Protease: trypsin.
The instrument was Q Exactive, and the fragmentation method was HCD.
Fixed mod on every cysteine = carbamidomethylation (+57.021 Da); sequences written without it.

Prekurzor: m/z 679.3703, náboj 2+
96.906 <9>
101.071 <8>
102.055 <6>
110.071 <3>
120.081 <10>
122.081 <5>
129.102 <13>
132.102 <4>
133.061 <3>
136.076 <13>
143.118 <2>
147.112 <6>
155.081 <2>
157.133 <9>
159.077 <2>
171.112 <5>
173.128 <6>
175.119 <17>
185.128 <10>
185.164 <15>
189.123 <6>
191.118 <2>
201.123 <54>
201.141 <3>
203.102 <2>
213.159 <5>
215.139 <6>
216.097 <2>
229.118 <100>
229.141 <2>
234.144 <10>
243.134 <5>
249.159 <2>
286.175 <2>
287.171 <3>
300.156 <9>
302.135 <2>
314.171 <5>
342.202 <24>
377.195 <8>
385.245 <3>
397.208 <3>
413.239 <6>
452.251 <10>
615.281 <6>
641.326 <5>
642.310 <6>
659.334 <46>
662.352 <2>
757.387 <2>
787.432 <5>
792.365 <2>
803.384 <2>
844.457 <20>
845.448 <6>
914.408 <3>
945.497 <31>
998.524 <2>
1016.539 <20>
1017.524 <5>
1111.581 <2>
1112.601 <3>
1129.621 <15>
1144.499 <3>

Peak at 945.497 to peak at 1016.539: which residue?
Observed 71.042, residue mass 71.037, matched to alanine (A).

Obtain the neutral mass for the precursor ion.
M = (m/z − 1.00728) × 2 = 1356.726 Da.

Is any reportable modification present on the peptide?
No, none to report.

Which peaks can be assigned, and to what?
y(1) = 132.102; y(2) = 189.123; y(7) = 659.334; y(8) = 787.432; y(9) = 844.457; y(10) = 945.497; y(11) = 1016.539; y(12) = 1129.621; b(2) = 229.118; b(3) = 342.202; b(4) = 413.239; y(2)-H2O = 171.112; y(7)-H2O = 641.326; y(7)-NH3 = 642.310; y(11)-H2O = 998.524; y(12)-NH3 = 1112.601; a(2) = 201.123; a(4) = 385.245; internal PG = 155.081; internal LA-CO = 157.133; internal TG = 159.077; internal LA = 185.128; internal EL-CO = 215.139; internal TN = 216.097; internal EL = 243.134; internal LAT = 286.175; internal TGK = 287.171; internal ELA = 314.171; imm E = 102.055

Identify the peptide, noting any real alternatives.
VELATGKPGTNTGL
Conf.: 0.99